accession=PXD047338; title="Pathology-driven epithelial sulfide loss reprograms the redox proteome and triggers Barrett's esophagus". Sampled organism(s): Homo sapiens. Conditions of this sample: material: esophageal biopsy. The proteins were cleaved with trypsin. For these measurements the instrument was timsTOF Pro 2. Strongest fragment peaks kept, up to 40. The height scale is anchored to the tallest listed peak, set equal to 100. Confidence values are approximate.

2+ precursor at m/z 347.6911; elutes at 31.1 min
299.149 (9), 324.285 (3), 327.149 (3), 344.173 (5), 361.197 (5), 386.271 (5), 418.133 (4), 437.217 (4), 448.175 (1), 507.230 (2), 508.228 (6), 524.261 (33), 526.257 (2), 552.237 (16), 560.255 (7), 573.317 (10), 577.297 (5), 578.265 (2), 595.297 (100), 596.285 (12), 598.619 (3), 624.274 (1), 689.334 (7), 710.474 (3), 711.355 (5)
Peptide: VPAPPDV
Match confidence: moderate, 75%
Observed mass: 693.368 Da
Peaks accounted for:
299.149 9 unassigned
324.285 3 unassigned
327.149 3 unassigned
344.173 5 unassigned
361.197 5 unassigned
386.271 5 unassigned
418.133 4 unassigned
437.217 4 unassigned
448.175 1 unassigned
507.230 2 unassigned
508.228 6 unassigned
524.261 33 unassigned
526.257 2 unassigned
552.237 16 unassigned
560.255 7 unassigned
573.317 10 unassigned
577.297 5 b6
578.265 2 unassigned
595.297 100 y6
596.285 12 unassigned
598.619 3 unassigned
624.274 1 unassigned
689.334 7 unassigned
710.474 3 unassigned
711.355 5 unassigned